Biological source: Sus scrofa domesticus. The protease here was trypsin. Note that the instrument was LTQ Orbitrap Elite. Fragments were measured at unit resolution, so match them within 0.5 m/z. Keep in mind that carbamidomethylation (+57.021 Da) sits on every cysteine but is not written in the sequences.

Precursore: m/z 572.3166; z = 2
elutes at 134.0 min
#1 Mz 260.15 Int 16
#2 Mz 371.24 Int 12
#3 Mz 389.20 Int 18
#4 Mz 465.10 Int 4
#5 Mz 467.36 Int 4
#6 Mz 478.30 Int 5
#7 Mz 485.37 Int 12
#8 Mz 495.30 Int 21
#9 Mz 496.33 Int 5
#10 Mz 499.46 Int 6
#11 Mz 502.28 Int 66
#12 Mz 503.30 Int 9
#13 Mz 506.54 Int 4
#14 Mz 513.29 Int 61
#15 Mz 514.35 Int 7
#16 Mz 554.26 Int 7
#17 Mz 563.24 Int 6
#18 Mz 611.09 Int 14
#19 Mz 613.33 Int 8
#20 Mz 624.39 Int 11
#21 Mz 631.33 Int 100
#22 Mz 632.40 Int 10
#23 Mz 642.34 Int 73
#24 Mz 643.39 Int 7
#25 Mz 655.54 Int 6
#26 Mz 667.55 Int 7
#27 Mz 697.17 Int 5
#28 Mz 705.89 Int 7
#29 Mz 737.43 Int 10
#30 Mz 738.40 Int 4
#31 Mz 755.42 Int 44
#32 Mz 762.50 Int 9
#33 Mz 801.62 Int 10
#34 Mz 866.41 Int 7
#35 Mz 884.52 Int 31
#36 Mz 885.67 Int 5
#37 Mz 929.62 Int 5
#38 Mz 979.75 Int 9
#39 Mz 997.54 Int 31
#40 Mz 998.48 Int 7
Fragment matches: 260.15: y2 | 389.20: y3 | 502.28: y4 | 631.33: y5 | 801.62: y7 | 929.62: y8 | 513.29: b5 | 642.34: b6 | 755.42: b7 | 884.52: b8 | 997.54: b9 | 371.24: y3-H2O | 613.33: y5-H2O | 495.30: b5-H2O | 624.39: b6-H2O | 737.43: b7-H2O | 866.41: b8-H2O | 485.37: a5 or y4-NH3 | 563.24: p-H2O++ | 503.30: y4 M+1 | 514.35: b5 M+1 | 632.40: y5 M+1 | 643.39: b6 M+1 | 885.67: b8 M+1 | 998.48: b9 M+1
First choice: TIQGLEIELQ
ID confidence: 0.50
Alternative assignments: TLQGLEIELQ (confidence 0.50)
Neutral mass: 1142.619 Da